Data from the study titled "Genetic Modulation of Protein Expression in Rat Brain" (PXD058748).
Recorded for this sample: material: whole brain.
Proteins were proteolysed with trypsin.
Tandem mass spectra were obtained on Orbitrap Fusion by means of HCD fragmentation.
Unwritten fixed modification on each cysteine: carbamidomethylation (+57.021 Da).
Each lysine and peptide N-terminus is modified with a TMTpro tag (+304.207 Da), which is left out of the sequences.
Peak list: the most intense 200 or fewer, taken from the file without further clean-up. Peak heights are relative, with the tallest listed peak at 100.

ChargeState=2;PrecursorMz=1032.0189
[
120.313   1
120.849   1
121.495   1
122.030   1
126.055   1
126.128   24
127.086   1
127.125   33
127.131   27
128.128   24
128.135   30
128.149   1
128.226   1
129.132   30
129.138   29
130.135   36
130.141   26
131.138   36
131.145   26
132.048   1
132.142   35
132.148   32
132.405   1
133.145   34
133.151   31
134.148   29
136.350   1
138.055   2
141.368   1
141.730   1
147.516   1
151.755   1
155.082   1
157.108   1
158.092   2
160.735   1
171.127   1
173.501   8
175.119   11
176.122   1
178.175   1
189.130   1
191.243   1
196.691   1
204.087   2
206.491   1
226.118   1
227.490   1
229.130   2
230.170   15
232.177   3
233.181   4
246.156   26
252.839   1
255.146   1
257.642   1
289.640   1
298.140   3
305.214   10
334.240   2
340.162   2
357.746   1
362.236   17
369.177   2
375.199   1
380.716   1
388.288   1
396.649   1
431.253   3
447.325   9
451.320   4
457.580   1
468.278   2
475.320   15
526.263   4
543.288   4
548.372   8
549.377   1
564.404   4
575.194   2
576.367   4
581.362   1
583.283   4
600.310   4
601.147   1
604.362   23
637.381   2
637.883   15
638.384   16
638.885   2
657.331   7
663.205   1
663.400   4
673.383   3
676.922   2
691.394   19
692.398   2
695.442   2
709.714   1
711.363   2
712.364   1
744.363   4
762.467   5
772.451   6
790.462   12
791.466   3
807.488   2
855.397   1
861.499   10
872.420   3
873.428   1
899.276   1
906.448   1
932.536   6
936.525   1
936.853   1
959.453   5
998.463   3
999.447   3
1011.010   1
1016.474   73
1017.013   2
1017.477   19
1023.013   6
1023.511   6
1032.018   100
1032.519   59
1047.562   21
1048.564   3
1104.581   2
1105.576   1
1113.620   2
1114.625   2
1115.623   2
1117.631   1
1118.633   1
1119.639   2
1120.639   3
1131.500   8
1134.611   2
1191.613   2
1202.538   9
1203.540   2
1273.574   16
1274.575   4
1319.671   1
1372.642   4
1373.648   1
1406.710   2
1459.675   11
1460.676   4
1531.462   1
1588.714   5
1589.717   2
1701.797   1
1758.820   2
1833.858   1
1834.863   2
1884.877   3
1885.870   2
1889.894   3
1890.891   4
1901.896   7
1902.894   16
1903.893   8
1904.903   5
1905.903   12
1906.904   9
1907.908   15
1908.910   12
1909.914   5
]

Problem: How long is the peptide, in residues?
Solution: 19 residues.

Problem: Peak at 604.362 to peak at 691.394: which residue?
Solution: The difference is 87.032, which corresponds to serine (S), residue mass 87.032.

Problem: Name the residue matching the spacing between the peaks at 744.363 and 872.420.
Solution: A gap of 128.057 fits glutamine (Q), residue mass 128.059.

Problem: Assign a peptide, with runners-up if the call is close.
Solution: GLESVAADGSQSGGPAEAR
Match probability: 99%

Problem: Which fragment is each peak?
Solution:
126.128 → tag reporter
127.086 → int. GP-CO
127.125 → tag reporter
127.131 → tag reporter
128.128 → tag reporter
128.135 → tag reporter
129.132 → tag reporter
129.138 → tag reporter
130.135 → tag reporter
130.141 → tag reporter
131.138 → tag reporter
131.145 → tag reporter
132.142 → tag reporter
132.148 → tag reporter
133.145 → tag reporter
133.151 → tag reporter
134.148 → tag reporter
155.082 → int. GP
157.108 → y1-H2O
158.092 → y1-NH3
175.119 → y1
176.122 → y1 iso1
226.118 → int. GPA
229.130 → y2-NH3
246.156 → y2
298.140 → int. PAE
305.214 → cleaved tag
334.240 → a1
362.236 → b1
369.177 → int. PAEA
375.199 → y3
447.325 → a2
475.320 → b2
526.263 → y5-NH3
543.288 → y5
576.367 → a3
583.283 → y6-NH3
600.310 → y6
604.362 → b3
657.331 → y7
663.400 → a4
673.383 → b4-H2O
691.394 → b4
692.398 → b4 iso1
744.363 → y8
762.467 → a5
772.451 → b5-H2O
790.462 → b5
791.466 → b5 iso1
855.397 → y9-NH3
861.499 → b6
872.420 → y9
873.428 → y9 iso1
932.536 → b7
959.453 → y10
998.463 → y11-H2O
999.447 → y11-NH3
1016.474 → y11
1017.477 → y11 iso1
1023.013 → p-H2O(2+)
1023.511 → p-H2O(2+) iso1
1032.018 → p(2+)
1032.519 → p(2+) iso1
1047.562 → b8
1048.564 → b8 iso1
1104.581 → b9
1105.576 → b9 iso1
1131.500 → y12
1191.613 → b10
1202.538 → y13
1203.540 → y13 iso1
1273.574 → y14
1274.575 → y14 iso1
1319.671 → b11
1372.642 → y15
1373.648 → y15 iso1
1406.710 → b12
1459.675 → y16
1460.676 → y16 iso1
1588.714 → y17
1589.717 → y17 iso1
1701.797 → y18

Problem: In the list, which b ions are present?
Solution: b1, b2, b3, b4, b5, b6, b7, b8, b9, b10, b11 and b12.

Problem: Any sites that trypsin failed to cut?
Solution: Count: 0.

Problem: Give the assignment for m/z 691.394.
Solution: m/z: 691.394 | Ion: b4 | Description: the first 4 residues (GLES), charge 1+

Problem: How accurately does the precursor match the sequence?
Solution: Against the calculated m/z of 1032.0199, the error is -0.9 ppm.